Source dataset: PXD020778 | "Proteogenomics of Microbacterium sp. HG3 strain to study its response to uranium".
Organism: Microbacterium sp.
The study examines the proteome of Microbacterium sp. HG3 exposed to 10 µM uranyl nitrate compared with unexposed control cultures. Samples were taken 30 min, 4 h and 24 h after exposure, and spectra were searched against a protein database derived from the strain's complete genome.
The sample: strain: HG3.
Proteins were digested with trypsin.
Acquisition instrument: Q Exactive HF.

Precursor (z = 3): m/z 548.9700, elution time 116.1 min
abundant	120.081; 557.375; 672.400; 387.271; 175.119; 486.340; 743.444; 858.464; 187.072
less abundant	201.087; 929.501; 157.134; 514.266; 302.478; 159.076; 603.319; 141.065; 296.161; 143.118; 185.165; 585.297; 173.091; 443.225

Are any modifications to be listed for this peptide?
No, there is none to report.

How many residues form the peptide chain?
A total of 16 residues.

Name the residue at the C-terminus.
Arginine (R)

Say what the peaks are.
175.119,y(1)
387.271,y(3)
486.340,y(4)
557.375,y(5)
672.400,y(6)
743.444,y(7)
858.464,y(8)
929.501,y(9)
201.087,b(2)
603.319,b(6)
296.161,b(3)-H2O
443.225,b(4)-H2O
514.266,b(5)-H2O
585.297,b(6)-H2O
173.091,a(2)
159.076,int AD-CO
187.072,int AD
120.081,imm(F)

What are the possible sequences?
EALFAALADADAVLVR
Chance of being right: 99%
Close rivals: none

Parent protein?
Phosphoglycerate dehydrogenase (serA, A0ACD4B1K4, Microbacterium maritypicum), residues 35 to 50 (shared; other genes: 2).

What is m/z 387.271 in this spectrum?
The ion at m/z 387.271 is y(3), corresponding to the last 3 residues (LVR), charge 1+.